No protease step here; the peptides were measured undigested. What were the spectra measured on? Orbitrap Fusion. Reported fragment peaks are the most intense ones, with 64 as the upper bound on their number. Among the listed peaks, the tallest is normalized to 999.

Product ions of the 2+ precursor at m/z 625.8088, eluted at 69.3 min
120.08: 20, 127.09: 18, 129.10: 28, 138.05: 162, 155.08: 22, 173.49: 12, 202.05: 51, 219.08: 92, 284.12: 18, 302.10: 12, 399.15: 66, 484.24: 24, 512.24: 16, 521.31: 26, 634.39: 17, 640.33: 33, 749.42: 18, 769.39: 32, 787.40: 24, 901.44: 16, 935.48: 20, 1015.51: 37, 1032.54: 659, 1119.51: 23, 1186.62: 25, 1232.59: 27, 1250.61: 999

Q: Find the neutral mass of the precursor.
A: 1249.603 Da, where the mass equals 2 times (m/z − 1.00728).

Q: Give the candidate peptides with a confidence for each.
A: AM(+15.99)PGEDLKFNL
Posterior probability: 99%

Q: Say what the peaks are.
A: imm(F) at 120.08; b2-CH4SO at 155.08; b2 at 219.08; int(PGE) at 284.12; int(GED) at 302.10; int(PGED) at 399.15; int(PGEDL) at 512.24; y4 at 521.31; y5 at 634.39; int(PGEDLK) at 640.33; y6 at 749.42; y8 at 935.48; y9-NH3 at 1015.51; y9 at 1032.54; b10 at 1119.51; precursor at 1250.61

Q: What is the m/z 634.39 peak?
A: Peak m/z 634.39 -> y5: the last 5 residues (LKFNL), charge 1+.

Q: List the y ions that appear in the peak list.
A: y4, y5, y6, y8 and y9.

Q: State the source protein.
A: Elongation factor Tu, mitochondrial (TUFM, P49411), residues 401 to 411.

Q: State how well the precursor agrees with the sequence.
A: Theoretical m/z 625.8079; mass error +1.4 ppm.